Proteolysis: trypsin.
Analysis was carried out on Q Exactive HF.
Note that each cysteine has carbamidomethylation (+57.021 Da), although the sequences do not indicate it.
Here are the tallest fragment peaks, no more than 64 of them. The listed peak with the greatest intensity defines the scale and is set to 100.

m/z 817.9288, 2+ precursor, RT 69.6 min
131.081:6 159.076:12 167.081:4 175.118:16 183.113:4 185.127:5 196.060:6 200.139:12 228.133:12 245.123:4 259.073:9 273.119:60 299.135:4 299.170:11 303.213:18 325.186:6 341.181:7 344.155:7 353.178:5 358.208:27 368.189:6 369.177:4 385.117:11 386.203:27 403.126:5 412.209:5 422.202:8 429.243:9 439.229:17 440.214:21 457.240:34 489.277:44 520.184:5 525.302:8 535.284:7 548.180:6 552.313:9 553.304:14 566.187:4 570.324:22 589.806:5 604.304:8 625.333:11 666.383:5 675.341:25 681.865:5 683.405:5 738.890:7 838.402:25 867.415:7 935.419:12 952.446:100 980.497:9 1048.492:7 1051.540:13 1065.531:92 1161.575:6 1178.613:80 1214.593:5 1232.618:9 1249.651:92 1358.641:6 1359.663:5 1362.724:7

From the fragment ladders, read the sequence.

The precursor ion (m/z 817.9288, charge 2+) has a neutral mass of 1633.843 Da.

The y series goes from the C-terminus, and its starting value is water plus a proton (19.018):
y1 175.118: +156.100 = R
y2 303.213: +128.095 = K
y? 489.277: +186.064 = a mass that would fit W, or A + D, or E + G
y? 604.304: +115.027 = D
y? 675.341: +71.037 = A
y? 838.402: +163.061 = Y
y? 952.446: +114.044 = N
y? 1065.531: +113.085 = L/I
y? 1178.613: +113.082 = L/I
y? 1249.651: +71.038 = A
y? 1362.724: +113.073 = L/I
Gap from the last y ion to MH+: 272.13 = a gap that this step does not resolve

b ladder from the N-terminus, baseline proton = 1.007:
b2 159.076: +158.069 = a mass that would fit A + S, or G + T
b3 273.119: +114.043 = N
b4 386.203: +113.084 = L/I
b5 457.240: +71.037 = A
b6 570.324: +113.084 = L/I
b7 683.405: +113.081 = L/I

What the steps support is [gap 158.069]NLALLNYAD[gap 186.064]KR; they leave the rest open. I and L are not distinguished.

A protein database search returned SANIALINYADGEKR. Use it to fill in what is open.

158.069 = SA (calculated 158.069)
186.064 = GE (calculated 186.064)
Whole peptide: calculated 1633.842 Da, measured 1633.843.

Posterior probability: 0.99
Peaks accounted for: y1 at 175.118, y2 at 303.213, y4 at 489.277, y5 at 604.304, y6 at 675.341, y7 at 838.402, y8 at 952.446, y9 at 1065.531, y10 at 1178.613, y10^2 at 589.806, y11 at 1249.651, y11^2 at 625.333, y12 at 1362.724, y12^2 at 681.865, y13^2 at 738.890, b2 at 159.076, b3 at 273.119, b4 at 386.203, b5 at 457.240, b6 at 570.324, b7 at 683.405, y8-NH3 at 935.419, y11-NH3 at 1232.618, b4-H2O at 368.189, b4-NH3 at 369.177, b5-H2O at 439.229, b5-NH3 at 440.214, b6-H2O at 552.313, b7-NH3 at 666.383, a2 at 131.081, a3 at 245.123, a4 at 358.208, a5 at 429.243, int(IA) at 185.127, int(NI-CO) at 200.139, int(NI) at 228.133, int(ANI) at 299.170